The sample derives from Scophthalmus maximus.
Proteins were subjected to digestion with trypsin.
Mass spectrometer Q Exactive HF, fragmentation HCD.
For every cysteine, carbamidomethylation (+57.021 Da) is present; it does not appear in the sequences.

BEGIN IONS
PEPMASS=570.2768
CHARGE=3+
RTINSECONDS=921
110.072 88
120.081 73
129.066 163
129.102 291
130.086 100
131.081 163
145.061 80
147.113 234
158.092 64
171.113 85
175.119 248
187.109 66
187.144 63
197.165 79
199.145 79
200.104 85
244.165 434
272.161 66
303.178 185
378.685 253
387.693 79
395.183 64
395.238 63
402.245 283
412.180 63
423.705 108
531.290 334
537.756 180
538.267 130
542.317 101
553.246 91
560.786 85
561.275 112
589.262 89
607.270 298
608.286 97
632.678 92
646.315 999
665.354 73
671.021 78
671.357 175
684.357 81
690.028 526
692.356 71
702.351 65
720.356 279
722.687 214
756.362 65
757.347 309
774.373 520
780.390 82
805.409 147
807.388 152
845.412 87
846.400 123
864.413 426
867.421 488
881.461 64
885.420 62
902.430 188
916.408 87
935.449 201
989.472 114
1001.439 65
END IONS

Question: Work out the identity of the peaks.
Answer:
y5 646.32
y6 774.37
b8 864.41
y4 531.29
y6-NH3 757.35
b5 607.27
y3 402.25
b6 720.36
y6-H2O²⁺ 378.69
y1 175.12
b9 935.45
y8 902.43
y2 303.18
int. GA 129.07
b7 807.39
b8-H2O 846.40
y9 989.47
b8-H2O²⁺ 423.71
b5-H2O 589.26
y7 845.41
int. AQ 200.10
int. SG 145.06
y6²⁺ 387.69
imm F 120.08
y6-H2O 756.36
b6-H2O 702.35
y1-NH3 158.09
y8-NH3 885.42

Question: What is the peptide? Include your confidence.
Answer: KFDSELSGAQDEVQR
Certainty: almost certain, 99%